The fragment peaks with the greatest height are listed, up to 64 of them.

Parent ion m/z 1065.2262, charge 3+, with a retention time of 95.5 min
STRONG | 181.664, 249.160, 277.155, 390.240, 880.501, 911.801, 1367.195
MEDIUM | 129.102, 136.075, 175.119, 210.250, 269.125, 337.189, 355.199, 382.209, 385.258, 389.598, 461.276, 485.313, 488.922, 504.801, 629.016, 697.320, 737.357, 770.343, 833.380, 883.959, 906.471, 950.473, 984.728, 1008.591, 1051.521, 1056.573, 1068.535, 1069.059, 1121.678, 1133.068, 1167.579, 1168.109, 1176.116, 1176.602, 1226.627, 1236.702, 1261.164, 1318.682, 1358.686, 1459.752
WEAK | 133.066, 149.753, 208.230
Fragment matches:
ion	m/z
y1 +R	175.119
y3 +PL	385.258
y8	880.501
y9 +K	1008.591
y9²⁺	504.801
y10 +I	1121.678
y11 +D	1236.702
y17²⁺	883.959
y21²⁺	1069.059
y22²⁺ +Q	1133.068
y23²⁺ +S	1176.602
y26²⁺ +NGL	1318.682
y27²⁺ +P	1367.195
b2 +YI	277.155
b3 +I	390.240
b4 +A	461.276
y6-NH3²⁺	355.199
y23-H2O²⁺	1167.579
y27-NH3²⁺	1358.686
a2	249.160
PNG internal	269.125
PNGL internal	382.209
Imm-Y	136.075
Ranked matches:
#1 YIIAPNGLSQGDVVESGAN(+0.98)ADIKPGNNLPLR	65%
#2 YIIAPN(+0.98)GLSQGDVVESGANADIKPGNNLPLR	15%
Positional isomers that this scan does not fully resolve.

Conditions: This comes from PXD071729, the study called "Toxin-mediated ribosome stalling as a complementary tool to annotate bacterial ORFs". The sample under study is from Mycobacterium tuberculosis H37Rv. Proteolytic enzyme: trypsin. Instrument: Orbitrap Eclipse.